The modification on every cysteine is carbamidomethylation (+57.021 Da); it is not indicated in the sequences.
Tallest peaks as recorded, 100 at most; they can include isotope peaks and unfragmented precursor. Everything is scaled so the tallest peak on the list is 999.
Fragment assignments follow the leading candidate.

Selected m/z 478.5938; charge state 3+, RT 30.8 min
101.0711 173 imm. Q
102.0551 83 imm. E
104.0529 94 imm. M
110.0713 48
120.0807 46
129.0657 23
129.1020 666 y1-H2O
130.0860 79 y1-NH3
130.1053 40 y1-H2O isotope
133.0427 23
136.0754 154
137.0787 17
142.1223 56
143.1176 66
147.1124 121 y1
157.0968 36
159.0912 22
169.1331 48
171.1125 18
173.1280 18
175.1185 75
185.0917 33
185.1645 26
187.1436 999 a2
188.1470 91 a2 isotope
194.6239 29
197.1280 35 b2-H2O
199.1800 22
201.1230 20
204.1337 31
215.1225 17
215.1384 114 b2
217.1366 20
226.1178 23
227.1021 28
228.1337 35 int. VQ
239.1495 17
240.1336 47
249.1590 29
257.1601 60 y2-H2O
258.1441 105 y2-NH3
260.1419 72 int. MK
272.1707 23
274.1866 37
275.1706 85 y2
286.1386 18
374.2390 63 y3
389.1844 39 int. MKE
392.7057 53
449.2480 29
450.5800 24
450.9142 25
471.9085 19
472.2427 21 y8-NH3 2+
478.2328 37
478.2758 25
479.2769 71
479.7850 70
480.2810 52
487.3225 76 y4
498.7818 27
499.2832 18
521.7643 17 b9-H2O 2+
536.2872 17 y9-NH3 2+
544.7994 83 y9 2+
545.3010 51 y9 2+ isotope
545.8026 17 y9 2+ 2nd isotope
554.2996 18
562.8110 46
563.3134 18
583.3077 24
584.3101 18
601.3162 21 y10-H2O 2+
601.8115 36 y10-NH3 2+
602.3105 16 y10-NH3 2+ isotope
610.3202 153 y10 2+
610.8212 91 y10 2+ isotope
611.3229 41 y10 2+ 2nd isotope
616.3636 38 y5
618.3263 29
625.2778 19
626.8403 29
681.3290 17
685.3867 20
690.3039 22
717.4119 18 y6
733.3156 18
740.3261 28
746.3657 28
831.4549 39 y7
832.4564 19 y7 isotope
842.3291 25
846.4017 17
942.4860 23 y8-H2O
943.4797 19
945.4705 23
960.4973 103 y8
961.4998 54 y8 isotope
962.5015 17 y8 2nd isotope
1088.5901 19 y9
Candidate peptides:
1. TIMKENTELVQK (almost certain, 99%)
Chemical formula: C61H108N16O21S
Precursor mass error: +0.0 ppm
Bonds covered: 10 of 11
Protein match: Transport and Golgi organization protein 1 homolog (MIA3, Q5JRA6)
Residues: 1222-1233
Residues whose order the peaks leave open: T1-I2

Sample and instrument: The sample was sourced from Homo sapiens. Experimental condition: method: strong cation exchange fractionation; extract: strong cation exchange peptide fraction; fraction: SCX fraction 5. Proteins were proteolysed with trypsin. Fragmentation = HCD.